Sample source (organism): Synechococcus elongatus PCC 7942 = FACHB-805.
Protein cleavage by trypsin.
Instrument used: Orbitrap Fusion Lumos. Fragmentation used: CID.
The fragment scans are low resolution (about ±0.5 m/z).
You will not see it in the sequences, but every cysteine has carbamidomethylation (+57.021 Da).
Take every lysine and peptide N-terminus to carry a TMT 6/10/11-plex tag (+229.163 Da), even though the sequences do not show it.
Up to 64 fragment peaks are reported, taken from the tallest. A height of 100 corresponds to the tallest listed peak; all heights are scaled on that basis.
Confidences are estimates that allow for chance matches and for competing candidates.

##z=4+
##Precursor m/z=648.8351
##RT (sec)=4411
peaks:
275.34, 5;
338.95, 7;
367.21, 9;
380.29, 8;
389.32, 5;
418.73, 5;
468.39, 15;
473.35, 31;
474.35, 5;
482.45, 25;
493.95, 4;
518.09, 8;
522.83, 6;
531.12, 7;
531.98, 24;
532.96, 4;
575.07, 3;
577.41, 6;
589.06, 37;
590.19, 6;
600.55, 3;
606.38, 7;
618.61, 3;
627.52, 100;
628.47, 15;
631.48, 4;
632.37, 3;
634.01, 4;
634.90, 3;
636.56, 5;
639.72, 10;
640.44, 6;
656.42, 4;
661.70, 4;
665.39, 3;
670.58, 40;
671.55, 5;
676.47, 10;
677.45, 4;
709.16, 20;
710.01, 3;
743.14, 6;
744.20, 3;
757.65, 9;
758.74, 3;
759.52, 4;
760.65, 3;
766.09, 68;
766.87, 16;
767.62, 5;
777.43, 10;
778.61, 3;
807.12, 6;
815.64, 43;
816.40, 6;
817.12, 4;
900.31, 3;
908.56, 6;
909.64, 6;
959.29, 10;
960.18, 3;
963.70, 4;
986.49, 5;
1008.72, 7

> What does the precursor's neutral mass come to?
2591.311 Da, found by subtracting 1.00728 from the m/z and multiplying the difference by 4.

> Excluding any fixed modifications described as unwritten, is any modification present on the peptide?
Modifications to report: none.

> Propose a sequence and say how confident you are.
HPLVTWVNYPGLPSHPDYDR
Confidence: 99%

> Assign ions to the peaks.
y5 665.39
y8 986.49
y11 2+ 627.52
y12 2+ 709.16
y13 2+ 766.09
y14 2+ 815.64
y15 2+ 908.56
y16 2+ 959.29
y16 3+ 639.72
b1 367.21
b3 577.41
b4 676.47
b5 777.43
b6 2+ 482.45
b7 2+ 531.98
b8 2+ 589.06
b9 2+ 670.58
y10-H2O 3+ or b5-H2O 2+ 380.29
y12 3+ or b6-H2O 2+ 473.35
b4 isotope 677.45
b5 isotope 778.61